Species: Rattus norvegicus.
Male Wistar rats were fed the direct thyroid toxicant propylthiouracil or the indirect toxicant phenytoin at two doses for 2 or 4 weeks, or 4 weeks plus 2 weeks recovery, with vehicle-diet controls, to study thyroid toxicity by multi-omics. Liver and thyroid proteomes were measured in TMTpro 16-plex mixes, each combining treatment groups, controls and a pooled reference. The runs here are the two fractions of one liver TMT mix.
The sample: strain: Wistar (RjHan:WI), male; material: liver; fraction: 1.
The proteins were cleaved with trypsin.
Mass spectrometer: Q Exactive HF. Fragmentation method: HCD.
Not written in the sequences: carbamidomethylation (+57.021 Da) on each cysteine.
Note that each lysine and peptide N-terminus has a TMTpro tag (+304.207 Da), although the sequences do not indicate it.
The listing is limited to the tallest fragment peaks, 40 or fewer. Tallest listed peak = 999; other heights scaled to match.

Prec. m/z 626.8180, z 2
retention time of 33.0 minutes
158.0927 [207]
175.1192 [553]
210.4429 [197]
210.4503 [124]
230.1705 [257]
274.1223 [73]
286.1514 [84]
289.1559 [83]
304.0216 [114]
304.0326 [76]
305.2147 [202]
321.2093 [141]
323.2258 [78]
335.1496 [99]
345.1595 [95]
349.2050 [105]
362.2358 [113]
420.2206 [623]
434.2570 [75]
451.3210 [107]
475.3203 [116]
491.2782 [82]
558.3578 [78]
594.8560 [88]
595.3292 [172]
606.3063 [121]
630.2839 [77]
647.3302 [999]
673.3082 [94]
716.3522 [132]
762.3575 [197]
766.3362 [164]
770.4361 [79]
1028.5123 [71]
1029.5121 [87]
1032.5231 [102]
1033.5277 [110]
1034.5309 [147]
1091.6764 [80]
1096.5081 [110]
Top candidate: GEN[Deamidated]CIAAGR [near certain]
Modified residues: deamidation on N3; Calculated mass: 1251.6202 Da; Precursor mass error: +1.0 ppm; Matched intensity: 43%; Cleavages seen: 5 of 8; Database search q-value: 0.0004; Measured neutral mass: 1251.621 Da
Interpreted peaks: 175.1192 y1 | 647.3302 y6 | 762.3575 y7 | 362.2358 b1 | 491.2782 b2 | 606.3063 b3 | 766.3362 b4 | 158.0927 y1-NH3 | 286.1514 y3-NH3 | 345.1595 int. CIA | 305.2147 tag ion